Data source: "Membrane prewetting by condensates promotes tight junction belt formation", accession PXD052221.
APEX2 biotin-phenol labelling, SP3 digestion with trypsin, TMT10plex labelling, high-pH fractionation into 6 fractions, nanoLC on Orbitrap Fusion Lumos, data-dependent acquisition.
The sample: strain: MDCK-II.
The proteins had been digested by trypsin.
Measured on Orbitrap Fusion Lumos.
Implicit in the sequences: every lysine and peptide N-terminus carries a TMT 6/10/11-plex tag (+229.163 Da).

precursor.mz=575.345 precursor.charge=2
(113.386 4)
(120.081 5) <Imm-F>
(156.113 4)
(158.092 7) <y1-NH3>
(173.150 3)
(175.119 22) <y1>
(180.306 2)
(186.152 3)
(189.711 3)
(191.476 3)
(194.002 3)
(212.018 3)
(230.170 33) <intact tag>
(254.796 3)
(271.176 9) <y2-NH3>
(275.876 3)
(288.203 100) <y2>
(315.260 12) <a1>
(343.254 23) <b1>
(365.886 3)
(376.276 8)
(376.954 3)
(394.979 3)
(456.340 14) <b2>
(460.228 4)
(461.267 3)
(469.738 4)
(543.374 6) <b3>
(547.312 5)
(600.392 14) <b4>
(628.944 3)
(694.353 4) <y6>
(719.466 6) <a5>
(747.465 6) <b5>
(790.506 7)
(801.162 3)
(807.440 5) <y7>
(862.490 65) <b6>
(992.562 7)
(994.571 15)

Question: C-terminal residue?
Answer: Arginine, symbol R.

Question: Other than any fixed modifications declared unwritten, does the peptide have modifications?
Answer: None to report.

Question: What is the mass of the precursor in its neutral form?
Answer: It is 1148.675 Da, since (m/z − 1.00728) × 2 gives that value.

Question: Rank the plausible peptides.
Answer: LLSGFDLR
Estimated probability: 99%

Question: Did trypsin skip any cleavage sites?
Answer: None were missed.

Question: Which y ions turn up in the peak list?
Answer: y1, y2, y6 and y7.

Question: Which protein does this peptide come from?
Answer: RNA polymerase II associated protein 1 (RPAP1, A0A8I3Q7V9), residues 640 to 647.

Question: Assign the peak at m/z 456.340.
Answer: m/z 456.340 is due to b2, that is, the first 2 residues (LL), charge 1+.